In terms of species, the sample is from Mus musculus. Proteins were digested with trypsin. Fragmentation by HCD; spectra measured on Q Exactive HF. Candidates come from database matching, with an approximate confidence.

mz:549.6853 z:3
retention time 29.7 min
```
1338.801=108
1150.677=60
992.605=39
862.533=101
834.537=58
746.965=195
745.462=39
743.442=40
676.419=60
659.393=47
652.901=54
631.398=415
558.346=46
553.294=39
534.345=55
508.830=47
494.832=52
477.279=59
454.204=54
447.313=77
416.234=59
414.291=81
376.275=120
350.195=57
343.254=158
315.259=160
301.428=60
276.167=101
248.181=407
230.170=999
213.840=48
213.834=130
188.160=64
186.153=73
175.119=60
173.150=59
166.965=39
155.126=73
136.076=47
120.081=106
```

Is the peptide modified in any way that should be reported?
Yes. Mods: a TMT 6/10/11-plex tag on the N-terminus, a TMT 6/10/11-plex tag on K6 and a TMT 6/10/11-plex tag on K10.

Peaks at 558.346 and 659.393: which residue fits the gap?
The gap equals 101.047 and corresponds to threonine (T), which has a residue mass of 101.048.

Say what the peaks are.
| m/z | ion |
|---|---|
| 376.28 | y1 |
| 447.31 | y2 |
| 534.35 | y3 |
| 631.40 | y4 |
| 494.83 | y5^2+ |
| 652.90 | y9^2+ |
| 343.25 | b1 |
| 414.29 | b2 |
| 558.35 | b4 |
| 659.39 | b5 |
| 508.83 | b6^2+ |
| 315.26 | a1 |
| 230.17 | whole tag |

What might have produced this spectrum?
[TMT6plex]-LASGTK[TMT6plex]PSAK[TMT6plex] (99%)

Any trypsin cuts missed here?
Missed sites: 0.

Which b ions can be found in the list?
b1, b2, b4, b5 and b6.

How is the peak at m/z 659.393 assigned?
At m/z 659.393 the ion is b5, which denotes the first 5 residues (LASGT), charge 1+.